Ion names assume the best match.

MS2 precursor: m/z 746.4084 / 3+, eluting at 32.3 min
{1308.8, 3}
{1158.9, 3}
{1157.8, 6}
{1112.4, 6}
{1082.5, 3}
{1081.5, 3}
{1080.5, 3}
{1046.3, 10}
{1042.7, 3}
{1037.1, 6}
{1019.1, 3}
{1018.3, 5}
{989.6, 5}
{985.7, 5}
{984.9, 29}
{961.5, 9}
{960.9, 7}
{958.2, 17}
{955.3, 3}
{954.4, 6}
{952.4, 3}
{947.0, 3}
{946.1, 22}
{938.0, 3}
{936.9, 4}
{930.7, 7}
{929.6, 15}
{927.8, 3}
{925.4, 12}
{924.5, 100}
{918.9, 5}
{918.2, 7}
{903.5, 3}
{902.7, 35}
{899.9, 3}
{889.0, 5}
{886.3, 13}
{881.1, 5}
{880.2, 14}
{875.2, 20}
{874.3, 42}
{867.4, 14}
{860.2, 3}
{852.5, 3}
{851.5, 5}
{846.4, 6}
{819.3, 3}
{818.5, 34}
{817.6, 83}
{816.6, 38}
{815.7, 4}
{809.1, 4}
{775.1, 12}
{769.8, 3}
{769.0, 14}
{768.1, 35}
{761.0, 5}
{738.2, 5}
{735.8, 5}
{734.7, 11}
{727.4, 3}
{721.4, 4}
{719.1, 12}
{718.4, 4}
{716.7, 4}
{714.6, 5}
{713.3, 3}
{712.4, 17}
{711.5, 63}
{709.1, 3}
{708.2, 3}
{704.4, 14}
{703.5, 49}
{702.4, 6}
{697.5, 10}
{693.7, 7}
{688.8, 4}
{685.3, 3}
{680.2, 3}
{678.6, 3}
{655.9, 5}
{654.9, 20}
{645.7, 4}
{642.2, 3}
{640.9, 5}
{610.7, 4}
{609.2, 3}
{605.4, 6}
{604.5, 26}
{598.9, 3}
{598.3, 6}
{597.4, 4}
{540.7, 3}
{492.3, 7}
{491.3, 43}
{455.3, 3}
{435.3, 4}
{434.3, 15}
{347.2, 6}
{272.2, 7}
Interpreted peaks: 347.2 -> y3 +SLK, 434.3 -> y4 +S, 491.3 -> y5 +G, 604.5 -> y6 +I, 703.5 -> y7 +V, 816.6 -> y8 +I, 929.6 -> y9 +L, 1042.7 -> y10 +L, 1157.8 -> y11 +D, 609.2 -> b5, 1080.5 -> b9, 598.3 -> b10^2+ +D, 654.9 -> b11^2+ +L, 711.5 -> b12^2+ +L, 768.1 -> b13^2+ +I, 817.6 -> b14^2+ +V, 874.3 -> b15^2+ +I, 902.7 -> b16^2+ +G, 946.1 -> b17^2+ +S, 989.6 -> b18^2+ +S, 1046.3 -> b19^2+ +L, 435.3 -> y4 isotope, 492.3 -> y5 isotope, 605.4 -> y6 isotope, 704.4 -> y7 isotope, 930.7 -> y9 isotope, 1158.9 -> y11 isotope
Putative peptide: AMKYDKDEVDLLIVIGSSLK
Estimated probability: 0.99
Other possibilities: none found
Modifications: none
Chemical formula: C100H169N23O32S
Error: +0.4 ppm
Share of listed intensity explained: 50%
Bond coverage: 12 of 19
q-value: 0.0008
Residues the ladder does not order: A1-D5, K6-V9

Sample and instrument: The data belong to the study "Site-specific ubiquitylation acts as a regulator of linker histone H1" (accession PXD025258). Sample conditions: method: intact protein mass, micrOTOF II ESI-TOF. Enzyme used for proteolysis: trypsin. Fragmentation was done with CID. Fragment tolerance: 0.5 m/z.